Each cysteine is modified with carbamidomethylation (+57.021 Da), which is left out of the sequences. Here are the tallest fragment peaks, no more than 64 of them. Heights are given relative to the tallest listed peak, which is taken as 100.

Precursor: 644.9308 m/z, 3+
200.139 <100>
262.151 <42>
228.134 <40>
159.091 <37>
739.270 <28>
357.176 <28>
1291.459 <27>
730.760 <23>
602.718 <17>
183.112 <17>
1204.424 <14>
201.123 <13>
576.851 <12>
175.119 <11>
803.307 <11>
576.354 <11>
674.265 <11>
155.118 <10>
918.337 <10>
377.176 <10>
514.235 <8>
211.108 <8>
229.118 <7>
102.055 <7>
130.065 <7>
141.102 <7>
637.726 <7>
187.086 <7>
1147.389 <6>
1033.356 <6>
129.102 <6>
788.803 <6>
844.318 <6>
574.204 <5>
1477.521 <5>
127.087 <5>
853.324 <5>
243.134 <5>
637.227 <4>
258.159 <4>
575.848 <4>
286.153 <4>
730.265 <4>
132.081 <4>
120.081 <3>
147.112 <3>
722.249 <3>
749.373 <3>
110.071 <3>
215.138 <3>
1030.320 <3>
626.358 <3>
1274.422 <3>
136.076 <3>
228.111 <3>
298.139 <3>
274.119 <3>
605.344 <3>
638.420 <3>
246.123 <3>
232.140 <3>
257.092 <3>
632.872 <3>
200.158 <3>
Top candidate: NIEVWSGNDDECHDSR
Confidence: very strong
Modifications: only the fixed ones
Formula: C77H113N25O32S
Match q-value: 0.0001
Measured neutral mass: 1931.771 Da
Marked peaks: 175.119 is y1, 262.151 is y2, 377.176 is y3, 514.235 is y4, 674.265 is y5, 803.307 is y6, 918.337 is y7, 1033.356 is y8, 1147.389 is y9, 574.204 is y9²⁺, 1204.424 is y10, 602.718 is y10²⁺, 1291.459 is y11, 1477.521 is y12, 739.270 is y12²⁺, 788.803 is y13²⁺, 853.324 is y14²⁺, 228.134 is b2, 357.176 is b3, 1274.422 is y11-NH3, 637.227 is y11-H2O²⁺, 637.726 is y11-NH3²⁺, 730.265 is y12-H2O²⁺, 730.760 is y12-NH3²⁺, 844.318 is y14-H2O²⁺, 211.108 is b2-NH3, 200.139 is a2, 201.123 is int(EV-CO), 215.138 is int(IE-CO), 229.118 is int(EV), 243.134 is int(IE), 246.123 is int(WS-CO), 258.159 is int(VW-CO), 274.119 is int(WS), 286.153 is int(VW), 102.055 is immonium E, 110.071 is immonium H, 159.091 is immonium W

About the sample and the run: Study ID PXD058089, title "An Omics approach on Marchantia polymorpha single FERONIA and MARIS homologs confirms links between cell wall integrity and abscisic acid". The specimen is from Marchantia polymorpha. Protease for the digest: trypsin. MS instrument: Q Exactive Plus | fragmentation: HCD.